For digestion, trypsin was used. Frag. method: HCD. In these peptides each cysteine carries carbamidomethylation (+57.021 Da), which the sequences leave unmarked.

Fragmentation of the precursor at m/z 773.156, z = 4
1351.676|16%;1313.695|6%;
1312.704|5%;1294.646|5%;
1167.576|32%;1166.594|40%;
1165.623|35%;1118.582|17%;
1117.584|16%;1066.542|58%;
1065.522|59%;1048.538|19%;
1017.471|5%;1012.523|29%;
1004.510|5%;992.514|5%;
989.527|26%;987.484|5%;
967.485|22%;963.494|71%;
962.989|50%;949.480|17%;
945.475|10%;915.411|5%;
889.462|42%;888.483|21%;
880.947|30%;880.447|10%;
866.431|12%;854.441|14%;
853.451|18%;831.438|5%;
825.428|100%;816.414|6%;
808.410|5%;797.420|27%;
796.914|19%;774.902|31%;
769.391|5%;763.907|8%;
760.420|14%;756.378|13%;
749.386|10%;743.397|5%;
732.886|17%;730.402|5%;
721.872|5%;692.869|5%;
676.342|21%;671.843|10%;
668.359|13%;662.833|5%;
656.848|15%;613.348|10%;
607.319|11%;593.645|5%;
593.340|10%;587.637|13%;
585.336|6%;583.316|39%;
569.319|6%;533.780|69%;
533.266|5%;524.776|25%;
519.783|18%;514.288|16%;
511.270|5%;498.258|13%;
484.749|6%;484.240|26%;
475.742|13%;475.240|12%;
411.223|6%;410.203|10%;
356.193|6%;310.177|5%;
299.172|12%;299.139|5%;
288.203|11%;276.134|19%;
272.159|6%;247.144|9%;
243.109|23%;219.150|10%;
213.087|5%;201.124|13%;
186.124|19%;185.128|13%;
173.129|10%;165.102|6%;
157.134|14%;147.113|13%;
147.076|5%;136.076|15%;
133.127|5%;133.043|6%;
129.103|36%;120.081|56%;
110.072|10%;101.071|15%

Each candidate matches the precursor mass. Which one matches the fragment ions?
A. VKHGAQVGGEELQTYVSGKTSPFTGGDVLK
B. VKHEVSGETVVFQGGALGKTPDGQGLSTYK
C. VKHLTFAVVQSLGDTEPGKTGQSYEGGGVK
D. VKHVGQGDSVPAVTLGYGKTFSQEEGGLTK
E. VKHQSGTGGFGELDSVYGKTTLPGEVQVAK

Choose B, VKHEVSGETVVFQGGALGKTPDGQGLSTYK. Tally of matched b and y ions: 6 for A, 29 for B, 1 for C, 3 for D and 5 for E.

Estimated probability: 99%
Peak annotations: 147.113 y1 +K, 310.177 y2 +Y, 411.223 y3 +T, 498.258 y4 +S, 668.359 y6 +GL, 853.451 y8 +GQ, 1065.522 y10 +PD, 533.266 y10^2, 1294.646 y12 +KT, 1351.676 y13 +G, 676.342 y13^2, 732.886 y14^2 +L, 796.914 y16^2 +GA, 825.428 y17^2 +G, 889.462 y18^2 +Q, 962.989 y19^2 +F, 1012.523 y20^2 +V, 593.340 b5, 866.431 b8 +SGE, 967.485 b9 +T, 484.240 b9^2, 1066.542 b10 +V, 533.780 b10^2, 356.193 b10^3, 1165.623 b11 +V, 583.316 b11^2, 1312.704 b12 +F, 656.848 b12^2, 749.386 b14^2 +QG, 129.103 y1-H2O, 147.076 y2-NH3^2, 816.414 y17-H2O^2, 880.447 y18-H2O^2, 880.947 y18-NH3^2, 949.480 b9-H2O, 475.240 b9-H2O^2, 475.742 b9-NH3^2, 1048.538 b10-H2O, 524.776 b10-H2O^2, 769.391 b15-NH3^2, 1004.510 b20-NH3^2, 157.134 int. AL-CO, 173.129 int. TV-CO, 185.128 int. AL, 186.124 int. GK, 201.124 int. TV, 213.087 int. PD, 219.150 int. VF-CO, 243.109 int. QGG, 247.144 int. VF, 276.134 int. FQ, 299.172 int. QGL, 101.071 imm(Q), 110.072 imm(H), 120.081 imm(F), 136.076 imm(Y), 797.420 y16^2 M+1, 963.494 y19^2 M+1